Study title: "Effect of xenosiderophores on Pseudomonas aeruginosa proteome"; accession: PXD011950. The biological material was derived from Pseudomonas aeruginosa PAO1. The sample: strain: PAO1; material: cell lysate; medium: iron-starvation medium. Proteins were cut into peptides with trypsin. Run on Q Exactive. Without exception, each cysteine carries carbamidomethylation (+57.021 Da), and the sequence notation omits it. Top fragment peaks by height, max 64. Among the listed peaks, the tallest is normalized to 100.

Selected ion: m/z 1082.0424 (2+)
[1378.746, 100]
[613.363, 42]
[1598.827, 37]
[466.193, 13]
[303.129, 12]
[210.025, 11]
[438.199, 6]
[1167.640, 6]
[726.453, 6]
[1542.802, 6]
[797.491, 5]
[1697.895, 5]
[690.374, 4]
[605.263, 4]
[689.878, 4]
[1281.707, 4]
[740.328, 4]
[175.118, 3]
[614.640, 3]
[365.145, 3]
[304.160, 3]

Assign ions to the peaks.
y1 175.118 | y2 304.160 | y5 613.363 | y6 726.453 | y7 797.491 | y11 1167.640 | y12 1281.707 | y13 1378.746 | y13++ 689.878 | y15 1598.827 | y16 1697.895 | b3 303.129 | b4 466.193 | b6-NH3 605.263 | a4 438.199 | int. SNY 365.145 | y13++ isotope 690.374

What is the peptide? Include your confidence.
TSNYVGYPNGNQAALPLVER
Estimated confidence: 99%

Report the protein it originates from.
Putrescine/agmatine-binding protein (PA2592, Q9I0P5), residues 305 to 324.

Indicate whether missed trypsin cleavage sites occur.
There are none.

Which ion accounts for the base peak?
m/z 1378.746 is identified as y13, representing the last 13 residues (PNGNQAALPLVER), charge 1+.

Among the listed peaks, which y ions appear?
y1, y2, y5, y6, y7, y11, y12, y13, y15 and y16.